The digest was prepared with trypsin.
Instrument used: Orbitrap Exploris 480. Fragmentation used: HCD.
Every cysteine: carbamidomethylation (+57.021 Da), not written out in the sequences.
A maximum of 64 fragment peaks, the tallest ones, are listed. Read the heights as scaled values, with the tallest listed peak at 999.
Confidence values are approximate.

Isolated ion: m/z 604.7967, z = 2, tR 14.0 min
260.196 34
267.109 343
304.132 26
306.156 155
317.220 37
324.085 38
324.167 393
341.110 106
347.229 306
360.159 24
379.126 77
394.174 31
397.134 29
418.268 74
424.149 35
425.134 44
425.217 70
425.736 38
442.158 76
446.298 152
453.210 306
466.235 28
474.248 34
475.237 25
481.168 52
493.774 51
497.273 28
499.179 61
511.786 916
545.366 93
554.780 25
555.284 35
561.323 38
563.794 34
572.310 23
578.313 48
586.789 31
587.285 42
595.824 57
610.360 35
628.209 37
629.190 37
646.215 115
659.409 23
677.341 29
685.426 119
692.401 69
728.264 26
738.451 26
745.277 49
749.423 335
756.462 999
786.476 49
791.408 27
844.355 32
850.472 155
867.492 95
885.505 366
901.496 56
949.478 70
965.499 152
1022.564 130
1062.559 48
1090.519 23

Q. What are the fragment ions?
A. 347.229: y3 | 446.298: y4 | 545.366: y5 | 692.401: y6 | 749.423: y7 | 850.472: y8 | 425.736: y8++ | 965.499: y9 | 685.426: y7-CH4SO | 786.476: y8-CH4SO | 901.496: y9-CH4SO | 474.248: y9-H2O++ | 341.110: b3-H2O | 442.158: b4-H2O | 499.179: b5-H2O | 646.215: b6-H2O | 745.277: b7-H2O | 844.355: b8-H2O | 304.132: int GM(ox)V

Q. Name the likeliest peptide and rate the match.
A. ENDTGM(ox)VVLSK [99%]
Likely interfering peptide: SVHEPLQTGIK/2 at m/z 604.84, with 260.196: y2 | 317.220: y3 | 324.167: b3 | 418.268: y4 | 453.210: b4 | 659.409: y6 | 756.462: y7 | 791.408: b7 | 885.505: y8 | 949.478: b9 | 1022.564: y9 | 1062.559: b10